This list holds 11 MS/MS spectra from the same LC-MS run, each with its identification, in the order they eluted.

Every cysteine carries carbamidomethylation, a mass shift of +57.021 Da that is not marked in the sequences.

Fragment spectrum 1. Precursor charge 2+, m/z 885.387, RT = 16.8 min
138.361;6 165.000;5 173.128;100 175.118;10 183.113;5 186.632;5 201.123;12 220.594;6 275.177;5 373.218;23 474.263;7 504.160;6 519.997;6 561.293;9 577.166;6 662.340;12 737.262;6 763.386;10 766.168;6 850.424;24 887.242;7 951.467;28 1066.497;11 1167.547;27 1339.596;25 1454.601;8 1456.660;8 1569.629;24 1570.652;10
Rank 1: TVDDGDTDTSTTSTPTR (prob. 0.99)
Peak annotations:
  173.128 a2
  951.467 y9
  1167.547 y11
  1339.596 y13
  1569.629 y15
  850.424 y8
  373.218 y3
  662.340 y6
  201.123 b2
  1066.497 y10
  175.118 y1
  763.386 y7
  561.293 y5
  1454.601 y14
  474.263 y4
  183.113 b2-H2O

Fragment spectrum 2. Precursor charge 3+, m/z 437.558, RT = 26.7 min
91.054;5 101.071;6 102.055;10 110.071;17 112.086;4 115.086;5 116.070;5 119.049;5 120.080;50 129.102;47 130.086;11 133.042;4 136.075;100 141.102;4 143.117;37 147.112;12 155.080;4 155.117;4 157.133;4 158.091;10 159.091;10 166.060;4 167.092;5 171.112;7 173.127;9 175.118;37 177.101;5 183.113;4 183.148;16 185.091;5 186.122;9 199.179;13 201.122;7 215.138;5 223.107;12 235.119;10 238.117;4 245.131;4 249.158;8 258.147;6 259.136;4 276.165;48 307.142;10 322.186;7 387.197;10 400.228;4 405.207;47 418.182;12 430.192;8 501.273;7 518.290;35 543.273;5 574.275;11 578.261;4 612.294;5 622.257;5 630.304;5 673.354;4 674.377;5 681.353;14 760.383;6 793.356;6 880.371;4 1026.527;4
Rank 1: GKEDLSYIETR (prob. 0.98)
Peak annotations:
  136.075 immonium Y
  276.165 y2
  405.207 y3
  175.118 y1
  518.290 y4
  681.353 y5
  307.142 b6-NH3++
  102.055 immonium E
  158.091 y1-NH3
  387.197 y3-H2O
  173.127 internal LS-CO
  186.122 b2
  430.192 b4
  201.122 internal LS
  612.294 b6-H2O
  543.273 b5
  630.304 b6
  259.136 y2-NH3
  183.113 internal LS-H2O
  112.086 immonium R-NH3

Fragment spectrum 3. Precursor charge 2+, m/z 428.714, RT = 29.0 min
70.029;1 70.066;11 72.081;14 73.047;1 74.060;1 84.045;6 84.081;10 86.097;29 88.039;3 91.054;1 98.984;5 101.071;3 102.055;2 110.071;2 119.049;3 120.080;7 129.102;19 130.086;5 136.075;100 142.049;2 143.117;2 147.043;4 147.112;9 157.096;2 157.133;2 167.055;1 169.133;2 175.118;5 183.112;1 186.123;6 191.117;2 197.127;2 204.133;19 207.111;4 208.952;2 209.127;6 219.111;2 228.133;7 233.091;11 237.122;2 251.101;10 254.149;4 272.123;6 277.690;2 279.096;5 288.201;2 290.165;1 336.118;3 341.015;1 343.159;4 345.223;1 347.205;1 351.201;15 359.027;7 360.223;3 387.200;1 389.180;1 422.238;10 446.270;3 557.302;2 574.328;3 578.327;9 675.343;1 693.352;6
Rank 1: YDGVAFGK (prob. 0.99)
Peak annotations:
  136.075 immonium Y
  129.102 y1-H2O
  204.133 y2
  351.201 y3
  72.081 immonium V
  84.081 immonium K-NH3
  422.238 y4
  251.101 a2
  147.112 y1
  578.327 y6
  120.080 immonium F
  228.133 internal GVA
  693.352 y7
  186.123 y2-H2O
  272.123 internal DGV
  279.096 b2
  130.086 y1-NH3
  343.159 internal DGVA
  336.118 b3
  88.039 immonium D
  191.117 internal AF-CO
  157.096 internal GV
  219.111 internal AF
  675.343 y7-H2O

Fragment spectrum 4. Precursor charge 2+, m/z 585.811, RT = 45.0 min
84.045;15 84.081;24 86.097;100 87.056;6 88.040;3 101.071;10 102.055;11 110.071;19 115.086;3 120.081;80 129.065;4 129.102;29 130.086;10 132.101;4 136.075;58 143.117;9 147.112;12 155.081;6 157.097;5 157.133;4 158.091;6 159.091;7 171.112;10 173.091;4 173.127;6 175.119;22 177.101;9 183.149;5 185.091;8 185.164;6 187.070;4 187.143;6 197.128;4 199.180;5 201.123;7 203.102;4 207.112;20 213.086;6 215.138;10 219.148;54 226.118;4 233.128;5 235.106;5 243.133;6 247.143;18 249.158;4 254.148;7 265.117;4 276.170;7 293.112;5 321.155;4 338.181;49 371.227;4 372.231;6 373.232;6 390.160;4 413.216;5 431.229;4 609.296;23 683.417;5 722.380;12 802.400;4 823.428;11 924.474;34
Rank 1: FVTTIGVDYR (prob. 0.99)
Peak annotations:
  86.097 immonium L/I
  120.081 immonium F
  136.075 immonium Y
  219.148 a2
  338.181 y2
  924.474 y8
  129.102 internal GV-CO
  609.296 y5
  175.119 y1
  247.143 b2
  722.380 y6
  823.428 y7
  215.138 internal TI
  171.112 internal IG
  143.117 internal IG-CO
  185.091 internal TT-H2O
  201.123 internal VT
  173.127 internal VT-CO
  187.143 internal TI-CO
  158.091 y1-NH3
  157.097 internal GV
  371.227 internal TIGV
  197.128 internal TI-H2O
  203.102 internal TT
  321.155 y2-NH3
  431.229 b4-H2O
  88.040 immonium D

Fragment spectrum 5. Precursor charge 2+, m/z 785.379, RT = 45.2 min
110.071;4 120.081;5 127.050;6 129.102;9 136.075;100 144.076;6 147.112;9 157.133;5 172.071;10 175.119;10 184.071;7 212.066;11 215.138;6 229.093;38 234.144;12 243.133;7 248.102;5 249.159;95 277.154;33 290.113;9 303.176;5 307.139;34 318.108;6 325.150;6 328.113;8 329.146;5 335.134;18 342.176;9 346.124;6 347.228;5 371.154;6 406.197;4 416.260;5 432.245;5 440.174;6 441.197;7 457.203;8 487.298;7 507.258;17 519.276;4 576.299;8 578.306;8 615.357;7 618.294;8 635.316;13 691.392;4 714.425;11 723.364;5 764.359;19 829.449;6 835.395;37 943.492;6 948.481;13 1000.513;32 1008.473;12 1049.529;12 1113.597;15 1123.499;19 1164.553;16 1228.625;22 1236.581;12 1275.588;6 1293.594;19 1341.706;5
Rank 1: YLEDTLAEQCLSK (prob. 0.99)
Peak annotations:
  136.075 immonium Y
  249.159 a2
  835.395 y7
  277.154 b2
  764.359 y6
  1293.594 y11
  507.258 y4
  1164.553 y10
  635.316 y5
  948.481 y8
  1049.529 y9
  234.144 y2
  129.102 y1-H2O
  147.112 y1
  618.294 y5-NH3
  328.113 internal EDT-H2O
  243.133 internal LE
  1275.588 y11-H2O
  346.124 internal EDT
  215.138 internal TL
  347.228 y3
  329.146 internal AEQ
  406.197 b3
Probable second peptide in the scan: NNIDLGNDVQALQR (2+, m/z 785.40): y1 175.119, b2 229.093, y2 303.176, b3 342.176, y3 416.260, b4 457.203, y4 487.298, y5 615.357, y6 714.425, y7 829.449, y8 943.492, y9 1000.513, y10 1113.597, y11 1228.625, y12 1341.706

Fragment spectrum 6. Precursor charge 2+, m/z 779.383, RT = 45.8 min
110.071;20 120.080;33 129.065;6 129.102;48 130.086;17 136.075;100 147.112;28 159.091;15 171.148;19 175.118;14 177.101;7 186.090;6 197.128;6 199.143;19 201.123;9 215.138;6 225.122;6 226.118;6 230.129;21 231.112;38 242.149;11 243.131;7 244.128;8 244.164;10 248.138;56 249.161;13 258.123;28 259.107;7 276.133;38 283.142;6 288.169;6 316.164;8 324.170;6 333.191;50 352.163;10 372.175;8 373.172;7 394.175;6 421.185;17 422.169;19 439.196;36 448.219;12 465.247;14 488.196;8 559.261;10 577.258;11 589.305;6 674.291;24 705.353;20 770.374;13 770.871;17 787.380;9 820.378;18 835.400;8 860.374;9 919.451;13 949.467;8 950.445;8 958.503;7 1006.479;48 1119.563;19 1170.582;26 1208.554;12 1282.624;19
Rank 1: QFYISVDKEDWK (prob. 0.99)
Peak annotations:
  136.075 immonium Y
  248.138 a2
  333.191 y2
  1006.479 y8
  129.102 y1-H2O
  276.133 b2
  439.196 b3
  120.080 immonium F
  147.112 y1
  258.123 b2-H2O
  705.353 y5
  1119.563 y9
  422.169 b3-NH3
  1282.624 y10
  820.378 y6
  770.871 parent-NH3++
  421.185 b3-H2O
  130.086 y1-NH3
  159.091 immonium W
  770.374 parent-H2O++
  919.451 y7
  448.219 y3
  577.258 y4
  201.123 internal IS
  316.164 y2-NH3
  244.128 internal DK
  835.400 b7-H2O
  488.196 internal DKED
  259.107 b2-NH3
  373.172 internal DKE

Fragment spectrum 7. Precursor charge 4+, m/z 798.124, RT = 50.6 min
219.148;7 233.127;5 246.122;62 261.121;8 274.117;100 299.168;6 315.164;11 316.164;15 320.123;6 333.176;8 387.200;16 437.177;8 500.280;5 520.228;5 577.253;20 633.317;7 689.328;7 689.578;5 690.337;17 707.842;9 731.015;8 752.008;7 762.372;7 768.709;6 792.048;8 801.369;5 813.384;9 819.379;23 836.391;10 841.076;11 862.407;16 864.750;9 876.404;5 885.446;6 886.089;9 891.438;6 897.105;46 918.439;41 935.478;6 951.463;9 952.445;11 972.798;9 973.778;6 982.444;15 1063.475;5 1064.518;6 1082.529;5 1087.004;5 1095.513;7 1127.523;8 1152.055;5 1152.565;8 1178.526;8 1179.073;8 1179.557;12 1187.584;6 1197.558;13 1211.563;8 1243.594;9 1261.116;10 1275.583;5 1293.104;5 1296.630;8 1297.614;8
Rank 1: SWYPAFAIGM(+15.99)RPQNYGRPEGFGQTEEGK (prob. 0.90)
Peak annotations:
  274.117 b2
  246.122 a2
  918.439 y25+++
  387.200 internal PAFA
  862.407 y23+++
  316.164 internal PAF
  315.164 y3-H2O
  952.445 y9
  1261.116 y23-CH4SO++
  813.384 y22+++
  886.089 y24+++
  972.798 y26+++
  333.176 y3
  1178.526 y11
  1127.523 y20++
  1296.630 b11
  261.121 internal YP
  437.177 b3
  752.008 y20+++
  1095.513 y20-CH4SO++
  1293.104 y23++
  876.404 b23+++
  1063.475 y10-H2O
  233.127 internal YP-CO

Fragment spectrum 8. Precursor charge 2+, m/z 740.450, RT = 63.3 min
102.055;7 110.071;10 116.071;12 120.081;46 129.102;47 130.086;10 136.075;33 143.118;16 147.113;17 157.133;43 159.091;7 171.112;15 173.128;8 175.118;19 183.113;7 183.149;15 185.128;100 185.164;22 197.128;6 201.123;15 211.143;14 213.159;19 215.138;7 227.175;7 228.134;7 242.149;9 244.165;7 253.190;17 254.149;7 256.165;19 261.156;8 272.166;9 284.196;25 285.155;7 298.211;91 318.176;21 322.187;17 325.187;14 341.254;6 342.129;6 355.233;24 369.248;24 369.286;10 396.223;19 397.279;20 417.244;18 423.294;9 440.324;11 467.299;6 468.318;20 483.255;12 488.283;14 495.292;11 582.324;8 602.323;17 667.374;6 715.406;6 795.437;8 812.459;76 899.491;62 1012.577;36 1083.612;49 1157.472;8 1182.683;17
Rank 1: ALLVALSPLNAVGNK (prob. 0.99)
Peak annotations:
  185.128 b2
  298.211 b3
  812.459 y8
  899.491 y9
  1083.612 y11
  129.102 y1-H2O
  157.133 a2
  1012.577 y10
  284.196 internal LVA
  185.164 internal LV-CO
  318.176 y3
  468.318 b5
  397.279 b4
  396.223 internal PLNA
  213.159 internal LV
  417.244 y4
  147.113 y1
  602.323 y6
  1182.683 y12
  143.118 internal VA-CO
  201.123 internal LS
  183.149 internal PL-CO
  171.112 internal VA
  211.143 internal PL
  325.187 internal PLN
  488.283 y5
  440.324 a5
  495.292 internal PLNAV
  369.286 a4
  130.086 y1-NH3
  173.128 internal LS-CO
  795.437 y8-NH3
  261.156 y2
  285.155 internal NAV
  227.175 internal LL
  228.134 internal LN
  183.113 internal LS-H2O
  715.406 y7

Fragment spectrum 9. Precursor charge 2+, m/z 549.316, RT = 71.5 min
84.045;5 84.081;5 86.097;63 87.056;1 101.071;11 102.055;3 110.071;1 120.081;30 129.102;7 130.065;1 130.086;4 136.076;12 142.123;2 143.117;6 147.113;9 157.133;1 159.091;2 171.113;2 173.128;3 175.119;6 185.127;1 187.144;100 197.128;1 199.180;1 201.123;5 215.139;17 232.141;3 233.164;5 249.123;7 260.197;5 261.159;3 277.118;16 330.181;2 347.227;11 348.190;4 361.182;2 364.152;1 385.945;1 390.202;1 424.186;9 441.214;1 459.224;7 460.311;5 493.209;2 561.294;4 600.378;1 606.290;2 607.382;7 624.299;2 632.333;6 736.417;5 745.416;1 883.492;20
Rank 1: TLFEFLSIK (prob. 0.99)
Peak annotations:
  187.144 a2
  86.097 immonium L/I
  120.081 immonium F
  883.492 y7
  215.139 b2
  277.118 internal FE
  347.227 y3
  424.186 internal FEF
  147.113 y1
  129.102 y1-H2O
  607.382 y5
  249.123 internal FE-CO
  84.045 immonium E-H2O
  736.417 y6
  84.081 immonium K-NH3
  233.164 internal LF-CO
  460.311 y4
  260.197 y2
  201.123 internal LS
  348.190 internal FLS
  130.086 y1-NH3
  102.055 immonium E
  261.159 internal LF
  173.128 internal LS-CO
  330.181 internal FLS-H2O
  390.202 internal LFE
  197.128 b2-H2O

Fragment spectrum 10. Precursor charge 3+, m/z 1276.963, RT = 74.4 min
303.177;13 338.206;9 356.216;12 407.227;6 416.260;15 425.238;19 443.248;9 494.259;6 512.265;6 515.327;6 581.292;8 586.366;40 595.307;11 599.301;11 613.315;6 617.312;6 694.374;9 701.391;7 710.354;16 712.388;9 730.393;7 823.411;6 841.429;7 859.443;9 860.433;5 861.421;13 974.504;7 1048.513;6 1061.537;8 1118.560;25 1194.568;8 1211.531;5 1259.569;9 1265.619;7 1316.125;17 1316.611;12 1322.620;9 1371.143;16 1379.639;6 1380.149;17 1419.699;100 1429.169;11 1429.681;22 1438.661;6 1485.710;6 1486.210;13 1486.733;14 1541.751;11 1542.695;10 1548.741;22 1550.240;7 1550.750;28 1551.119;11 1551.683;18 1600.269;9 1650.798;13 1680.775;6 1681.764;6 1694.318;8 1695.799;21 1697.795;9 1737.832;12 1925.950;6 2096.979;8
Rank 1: EILSSTVELVQNEYQGNTKFEPGFGSLCDAVIQR (prob. 0.99)
Peak annotations:
  1419.699 y13
  586.366 y5
  1118.560 y10
  1429.681 y25++ isotope
  1548.741 y14
  1695.799 y15
  425.238 b4-H2O
  1380.149 y24++ isotope
  710.354 y13++
  1371.143 y24-NH3++
  416.260 y3
  861.421 y7
  303.177 y2
  1486.210 y26++ isotope
  356.216 b3
  1429.169 y25++
  338.206 b3-H2O
  712.388 b7-H2O
  443.248 b4
  859.443 b8
  1061.537 y9
  1550.240 y27++
  730.393 b7
  974.504 y8
  841.429 b8-H2O
  701.391 y6
  1265.619 y11
  515.327 y4
  1048.513 y19++
  1485.710 y26++
  613.315 b6-H2O
  1379.639 y24++
  512.265 b5-H2O

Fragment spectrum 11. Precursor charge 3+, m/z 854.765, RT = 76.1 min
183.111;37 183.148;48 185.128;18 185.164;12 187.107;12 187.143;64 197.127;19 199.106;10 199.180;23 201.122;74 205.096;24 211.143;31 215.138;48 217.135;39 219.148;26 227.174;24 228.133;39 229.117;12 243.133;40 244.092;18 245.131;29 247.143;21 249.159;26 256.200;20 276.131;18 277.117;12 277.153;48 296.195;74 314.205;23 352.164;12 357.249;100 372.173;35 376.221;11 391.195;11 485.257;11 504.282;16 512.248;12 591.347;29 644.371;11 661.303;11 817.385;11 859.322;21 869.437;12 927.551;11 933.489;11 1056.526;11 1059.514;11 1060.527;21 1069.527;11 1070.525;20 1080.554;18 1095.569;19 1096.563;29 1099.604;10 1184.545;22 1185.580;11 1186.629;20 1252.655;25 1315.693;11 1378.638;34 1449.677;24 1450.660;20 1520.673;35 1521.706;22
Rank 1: VTIMLEELLAAGHDAEYDAYPIK (prob. 0.99)
Peak annotations:
  357.249 y3
  201.122 b2
  296.195 b3-H2O
  183.111 b2-H2O
  1520.673 y14
  372.173 internal LEE
  1378.638 y12
  591.347 y5
  1449.677 y13
  314.205 b3
  1184.545 y10
  869.437 y7
  817.385 y15++
  1069.527 y9
  661.303 y11++
  1059.514 y19++
  485.257 internal LEEL

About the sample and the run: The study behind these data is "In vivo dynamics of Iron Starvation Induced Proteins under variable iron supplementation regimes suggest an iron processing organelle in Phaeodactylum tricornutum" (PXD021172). The origin of the sample is Phaeodactylum tricornutum. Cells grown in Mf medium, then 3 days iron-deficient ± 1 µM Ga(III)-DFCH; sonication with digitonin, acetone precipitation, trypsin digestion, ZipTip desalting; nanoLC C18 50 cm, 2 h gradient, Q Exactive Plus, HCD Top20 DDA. Protein digestion was performed with trypsin. Mass spectrometer used: Q Exactive Plus.